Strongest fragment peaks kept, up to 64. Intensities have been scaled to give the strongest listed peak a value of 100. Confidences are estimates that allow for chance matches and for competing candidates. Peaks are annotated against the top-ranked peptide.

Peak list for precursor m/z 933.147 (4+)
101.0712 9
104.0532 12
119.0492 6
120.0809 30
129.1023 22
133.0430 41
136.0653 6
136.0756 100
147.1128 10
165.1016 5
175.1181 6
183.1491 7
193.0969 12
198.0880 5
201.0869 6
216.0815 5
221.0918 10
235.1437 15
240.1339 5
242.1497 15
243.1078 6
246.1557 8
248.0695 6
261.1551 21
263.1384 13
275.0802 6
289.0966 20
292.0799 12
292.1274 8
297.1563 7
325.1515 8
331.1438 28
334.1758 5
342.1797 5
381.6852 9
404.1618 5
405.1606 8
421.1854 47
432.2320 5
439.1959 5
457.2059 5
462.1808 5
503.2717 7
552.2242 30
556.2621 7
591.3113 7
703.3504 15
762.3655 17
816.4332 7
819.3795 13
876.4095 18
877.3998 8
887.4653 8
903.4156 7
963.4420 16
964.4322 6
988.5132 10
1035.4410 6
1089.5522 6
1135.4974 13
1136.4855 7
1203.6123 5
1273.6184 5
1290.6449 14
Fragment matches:
136.0756 → Imm-Y
421.1854 → y3
133.0430 → Imm-C(cam)
120.0809 → Imm-F
552.2242 → y4
129.1023 → y1-H2O
261.1551 → y2
289.0966 → internal-C(cam)Q
876.4095 → y8
762.3655 → y6
963.4420 → y9
242.1497 → internal-LQ
235.1437 → a2
1135.4974 → y11
263.1384 → b2
819.3795 → y7
104.0532 → Imm-M
292.0799 → internal-MC(cam)
193.0969 → internal-YG-CO
147.1128 → y1
221.0918 → internal-YG
101.0712 → Imm-Q
381.6852 → y6 2+
405.1606 → internal-LMC(cam)
292.1274 → internal-AGY
903.4156 → b9-H2O
591.3113 → b6
275.0802 → internal-C(cam)N
248.0695 → internal-SC(cam)
243.1078 → internal-QGG
1035.4410 → b10-NH3
334.1758 → internal-GYL
404.1618 → y3-NH3
Suggested sequence: VYGSAIDNTMFC(cam)AGYLQGGVDSC(cam)QGDSGGPLMC(cam)NK, probability 90%
Calculated mass: 3728.5674 Da | From protein: trypsin (habp2, A0A1S3N3C0) | Position in protein: 547-581 | Organism: Salmo salar | Neutral mass: 3728.559 Da | Residues whose order the peaks leave open: V1-Y2, G3-I6, D7-Q24, G25-D26, P30-L31

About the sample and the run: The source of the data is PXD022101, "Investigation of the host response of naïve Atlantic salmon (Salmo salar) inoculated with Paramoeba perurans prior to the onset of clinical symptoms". This sample is of Salmo salar origin. Recorded for this sample: material: blood serum. Peptides were produced with trypsin as the protease. The instrument was Q Exactive, and the fragmentation method was HCD.